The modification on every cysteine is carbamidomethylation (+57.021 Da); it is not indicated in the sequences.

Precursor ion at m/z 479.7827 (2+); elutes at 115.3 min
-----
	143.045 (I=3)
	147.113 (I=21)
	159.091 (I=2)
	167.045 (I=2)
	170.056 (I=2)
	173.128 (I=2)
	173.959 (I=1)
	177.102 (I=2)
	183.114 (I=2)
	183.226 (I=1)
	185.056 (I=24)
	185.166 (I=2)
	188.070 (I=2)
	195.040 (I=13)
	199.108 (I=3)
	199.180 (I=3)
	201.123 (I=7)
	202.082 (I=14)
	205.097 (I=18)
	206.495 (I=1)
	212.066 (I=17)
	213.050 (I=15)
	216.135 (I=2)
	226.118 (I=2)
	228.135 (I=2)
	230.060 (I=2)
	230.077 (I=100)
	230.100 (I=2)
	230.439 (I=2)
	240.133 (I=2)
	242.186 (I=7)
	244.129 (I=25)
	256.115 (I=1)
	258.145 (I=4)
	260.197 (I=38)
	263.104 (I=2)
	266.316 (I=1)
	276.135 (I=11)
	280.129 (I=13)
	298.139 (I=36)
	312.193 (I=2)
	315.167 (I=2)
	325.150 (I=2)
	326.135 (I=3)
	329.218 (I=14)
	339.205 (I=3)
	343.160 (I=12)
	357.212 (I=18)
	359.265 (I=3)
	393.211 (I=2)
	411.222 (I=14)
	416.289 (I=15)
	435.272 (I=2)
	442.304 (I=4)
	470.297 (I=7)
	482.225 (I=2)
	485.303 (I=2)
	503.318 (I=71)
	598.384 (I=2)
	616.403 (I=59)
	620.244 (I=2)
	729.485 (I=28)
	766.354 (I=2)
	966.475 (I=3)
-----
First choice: DNLLSGVLK (99%)
PTMs: none
Mass error: +1.4 ppm
Fragment matches: y1+ at 147.11, a2+ at 202.08, b2-H2O+ at 212.07, b2-NH3+ at 213.05, int. SGV-H2O at 226.12, int. NL at 228.14, b2+ at 230.08, y2-H2O+ at 242.19, int. SGV at 244.13, y2+ at 260.20, a3+ at 315.17, b3-H2O+ at 325.15, b3-NH3+ at 326.14, b3+ at 343.16, int. LSGV at 357.21, y3+ at 359.27, y4+ at 416.29, y5-H2O+ at 485.30, y5+ at 503.32, y6+ at 616.40, y7+ at 729.49
Apparently also in the isolation window: ISGLVTVHFGYDK (3+, m/z 479.26): b2+ at 201.12, b3+ at 258.15, b5+ at 470.30, y4+ at 482.23, y6+ at 766.35

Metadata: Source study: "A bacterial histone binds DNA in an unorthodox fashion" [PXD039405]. The sample: organism: Bdellovibrio bacteriovorus; material: cells; extract: whole cell extract; method: Q Exactive, HCD, 120 min gradient. Digestion of the proteins employed trypsin. Note that fragmentation was by HCD.